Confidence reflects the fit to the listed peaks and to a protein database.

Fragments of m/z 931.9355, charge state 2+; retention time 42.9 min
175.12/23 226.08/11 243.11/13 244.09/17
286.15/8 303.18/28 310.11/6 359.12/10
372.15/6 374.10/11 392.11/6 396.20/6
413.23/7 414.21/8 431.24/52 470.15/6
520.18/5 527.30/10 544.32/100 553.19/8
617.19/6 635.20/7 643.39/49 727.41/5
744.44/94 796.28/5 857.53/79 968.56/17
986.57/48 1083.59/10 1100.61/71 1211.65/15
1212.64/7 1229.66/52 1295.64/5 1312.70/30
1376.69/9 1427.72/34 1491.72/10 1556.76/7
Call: GANEDM[+15.9949]ENELTVLQQR [firm]
Chemical formula: C74H123N23O31S; Error: +4.7 ppm; Precursor neutral mass: 1861.856 Da; Order not fixed by the main ion series: G1-N3
Peak labels: 544.32 y4 | 744.44 y6 | 857.53 y7 | 1100.61 y9 | 1229.66 y10 | 431.24 y3 | 643.39 y5 | 986.57 y8 | 1427.72 y12-64 | 1312.70 y11-64 | 303.18 y2 | 175.12 y1 | 244.09 NE internal | 968.56 y8-18 | 1211.65 y10-18 | 243.11 b3 | 374.10 EDM[+15.9949]-18 internal | 226.08 b3-17 | 359.12 NED internal | 1491.72 y12 | 1083.59 y9-17 | 527.30 y4-17 | 1376.69 y11 | 414.21 y3-17 | 286.15 y2-17 | 1556.76 y13-64 | 413.23 y3-18 | 1212.64 y10-17 | 392.11 EDM[+15.9949] internal | 372.15 b4 | 617.19 b6-17 | 470.15 b5-17 | 520.18 M[+15.9949]ENE internal | 727.41 y6-17

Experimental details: Sample conditions: organism: Colpophyllia natans; material: coral nubbin (tissue with skeleton). enzyme=trypsin. Instrument | Orbitrap Fusion Lumos.